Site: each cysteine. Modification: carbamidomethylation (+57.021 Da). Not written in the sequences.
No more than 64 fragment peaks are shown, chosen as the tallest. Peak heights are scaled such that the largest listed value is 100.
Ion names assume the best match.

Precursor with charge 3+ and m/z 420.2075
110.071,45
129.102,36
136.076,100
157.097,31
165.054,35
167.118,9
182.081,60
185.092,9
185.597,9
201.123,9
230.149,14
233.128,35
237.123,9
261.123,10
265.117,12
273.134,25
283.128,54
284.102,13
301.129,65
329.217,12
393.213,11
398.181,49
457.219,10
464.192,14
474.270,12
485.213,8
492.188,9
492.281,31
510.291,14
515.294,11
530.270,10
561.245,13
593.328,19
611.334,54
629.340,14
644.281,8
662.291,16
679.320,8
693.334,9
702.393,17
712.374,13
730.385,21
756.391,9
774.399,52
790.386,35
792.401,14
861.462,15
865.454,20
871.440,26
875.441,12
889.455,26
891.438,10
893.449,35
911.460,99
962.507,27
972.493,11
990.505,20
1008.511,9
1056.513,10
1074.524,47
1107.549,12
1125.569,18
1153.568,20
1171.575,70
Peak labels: 182.081 [y1+], 283.128 [y2+], 510.291 [y4+], 611.334 [y5+], 774.399 [y6+], 911.460 [y7+], 1074.524 [y8+], 1171.575 [y9+], 185.092 [b2+], 485.213 [b4+], 265.117 [y2-H2O+], 492.281 [y4-H2O+], 593.328 [y5-H2O+], 756.391 [y6-H2O+], 893.449 [y7-H2O+], 1056.513 [y8-H2O+], 1153.568 [y9-H2O+], 530.270 [b9-H2O++], 157.097 [a2+], 457.219 [a4+], 201.123 [internal-VT], 230.149 [internal-TK], 233.128 [internal-PY-CO], 261.123 [internal-PY], 273.134 [internal-YH-CO], 301.129 [internal-YH], 329.217 [internal-TKV], 393.213 [internal-YTK], 398.181 [internal-PYH], 464.192 [internal-YHY], 561.245 [internal-PYHY], 662.291 [internal-PYHYT], 790.386 [internal-PYHYTK], 110.071 [immonium H], 136.076 [immonium Y]
Candidate: SPYHYTKVTY (confidence 0.99)
Calculated monoisotopic mass: 1257.6030 Da; Mass error: -1.8 ppm; Matched intensity: 71%; Protein match: Cytosolic phospholipase A2 beta (PLA2G4B, P0C869); Location: 732-741; Observed mass: 1257.601 Da; Stretches of unproven order: K7-V8

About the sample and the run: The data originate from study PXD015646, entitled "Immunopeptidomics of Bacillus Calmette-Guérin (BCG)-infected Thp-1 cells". Sample conditions: organism: Homo sapiens infected with Mycobacterium bovis BCG; strain: THP-1; material: macrophage-like cells (PMA-differentiated); treatment: infection with BCG-GFP; extract: HLA class I-bound peptides (W6/32 immunoprecipitation); fraction: pooled odd HPLC fractions. The peptides were analyzed without enzymatic digestion. Acquisition instrument: Orbitrap Fusion Lumos.